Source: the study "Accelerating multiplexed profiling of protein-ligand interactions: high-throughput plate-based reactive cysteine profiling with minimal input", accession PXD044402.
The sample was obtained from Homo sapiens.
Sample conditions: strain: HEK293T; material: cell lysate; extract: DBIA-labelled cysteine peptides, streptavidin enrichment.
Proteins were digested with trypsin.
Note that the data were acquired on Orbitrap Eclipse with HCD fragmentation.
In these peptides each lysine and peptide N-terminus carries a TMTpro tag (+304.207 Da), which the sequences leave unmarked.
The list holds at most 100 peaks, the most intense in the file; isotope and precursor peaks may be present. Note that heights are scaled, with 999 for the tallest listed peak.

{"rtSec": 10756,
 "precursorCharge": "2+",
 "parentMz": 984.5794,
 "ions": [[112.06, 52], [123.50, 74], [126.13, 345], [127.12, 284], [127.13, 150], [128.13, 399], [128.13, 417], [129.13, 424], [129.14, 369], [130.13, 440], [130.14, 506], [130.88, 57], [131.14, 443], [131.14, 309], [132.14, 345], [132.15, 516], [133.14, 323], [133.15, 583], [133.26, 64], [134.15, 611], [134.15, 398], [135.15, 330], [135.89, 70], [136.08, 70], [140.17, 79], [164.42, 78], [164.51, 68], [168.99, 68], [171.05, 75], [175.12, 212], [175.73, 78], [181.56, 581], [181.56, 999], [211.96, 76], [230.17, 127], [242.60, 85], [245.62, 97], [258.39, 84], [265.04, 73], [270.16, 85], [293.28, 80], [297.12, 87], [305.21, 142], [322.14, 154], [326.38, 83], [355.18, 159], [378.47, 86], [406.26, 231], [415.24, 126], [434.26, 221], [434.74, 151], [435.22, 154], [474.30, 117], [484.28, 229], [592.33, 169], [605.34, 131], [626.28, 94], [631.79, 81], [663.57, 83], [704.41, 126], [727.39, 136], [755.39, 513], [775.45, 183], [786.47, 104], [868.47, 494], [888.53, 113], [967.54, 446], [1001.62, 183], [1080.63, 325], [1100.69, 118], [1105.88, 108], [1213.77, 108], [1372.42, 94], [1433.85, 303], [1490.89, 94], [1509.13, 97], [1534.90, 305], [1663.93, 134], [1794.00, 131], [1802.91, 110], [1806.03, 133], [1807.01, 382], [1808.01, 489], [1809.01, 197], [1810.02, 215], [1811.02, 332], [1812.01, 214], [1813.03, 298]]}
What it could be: {"ETGYLVLIAVMLVSR": "99%"}
Modified residues: only the fixed ones; Calculated mass: 1967.1450 Da; Precursor error: -0.4 ppm; Backbone bonds with an ion: 12 of 14; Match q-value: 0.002; Source protein: ATP-binding cassette sub-family D member 3 (ABCD3, P28288); Position in protein: 82-96; Protein's organism: Homo sapiens; Observed mass: 1967.144 Da; Stretches of unproven order: L12-S14
Assigned peaks:
175.12 y1
474.30 y4
605.34 y5
704.41 y6
775.45 y7
888.53 y8
1001.62 y9
1100.69 y10
1213.77 y11
1433.85 y13
1534.90 y14
434.26 b1
592.33 b3
755.39 b4
868.47 b5
967.54 b6
1080.63 b7
406.26 a1
727.39 a4
322.14 TGY internal
415.24 IAVM internal
435.22 TGYL internal
136.08 Imm-Y
305.21 intact tag
126.13 tag reporter
127.12 tag reporter
127.13 tag reporter
128.13 tag reporter
128.13 tag reporter
129.13 tag reporter
129.14 tag reporter
130.13 tag reporter
130.14 tag reporter
131.14 tag reporter
131.14 tag reporter
132.14 tag reporter
132.15 tag reporter
133.14 tag reporter
133.15 tag reporter
134.15 tag reporter
134.15 tag reporter
135.15 tag reporter